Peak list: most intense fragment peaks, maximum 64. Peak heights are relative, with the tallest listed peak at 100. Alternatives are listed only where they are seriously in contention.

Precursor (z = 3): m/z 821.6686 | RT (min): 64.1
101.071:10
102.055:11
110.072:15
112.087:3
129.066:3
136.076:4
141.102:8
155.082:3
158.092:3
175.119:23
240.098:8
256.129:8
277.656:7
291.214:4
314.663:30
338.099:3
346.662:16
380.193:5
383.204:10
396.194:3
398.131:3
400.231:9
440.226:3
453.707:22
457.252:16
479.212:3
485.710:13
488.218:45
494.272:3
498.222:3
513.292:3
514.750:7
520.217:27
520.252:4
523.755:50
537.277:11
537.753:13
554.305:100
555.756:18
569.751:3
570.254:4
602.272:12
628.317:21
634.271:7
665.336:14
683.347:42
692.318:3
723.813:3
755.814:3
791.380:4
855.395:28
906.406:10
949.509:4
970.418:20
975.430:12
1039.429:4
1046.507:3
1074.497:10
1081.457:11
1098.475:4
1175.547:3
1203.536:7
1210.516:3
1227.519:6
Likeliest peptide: [iTRAQ4plex]-M[Oxidation]REDYDS[Phospho]VEQDGDEPGPQR
Confidence: firm
Competing matches: none found
PTMs: an iTRAQ 4-plex tag on the N-terminus, oxidation on M1 and phosphorylation on S7
Theoretical neutral mass: 2461.9815 Da
Precursor error: +1.0 ppm
Bonds covered: 9 of 18
Protein: RNA-binding protein 8A (Rbm8a, Q9CWZ3)
Protein positions: 50-68
Fragment annotation: imm. Q (101.071) | imm. E (102.055) | imm. R-NH3 (112.087) | imm. Y (136.076) | internal PG (155.082) | y1-NH3 (158.092) | y1 (175.119) | y5(2+) (277.656) | b4(2+) (346.662) | internal PGPQ (380.193) | y3-NH3 (383.204) | y3 (400.231) | y4-NH3 (440.226) | y4 (457.252) | b6(2+) (485.710) | b3-CH4SO (513.292) | b7-H3PO4(2+) (520.217) | y5-NH3 (537.277) | y5 (554.305) | b8-H3PO4(2+) (569.751) | b8-H3PO4(2+)+i (570.254) | b4-CH4SO (628.317) | b9-H3PO4(2+) (634.271) | y6-H2O (665.336) | y6 (683.347) | b4 (692.318) | b11-H3PO4(2+) (755.814) | b5-CH4SO (791.380) | b6-CH4SO (906.406) | b7-H3PO4 (1039.429) | y10-NH3 (1081.457) | y10 (1098.475) | y11 (1227.519)

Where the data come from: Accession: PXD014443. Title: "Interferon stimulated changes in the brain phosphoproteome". The sample was taken from Mus musculus. The enzyme used for digestion was trypsin. Spectrometer: Q Exactive.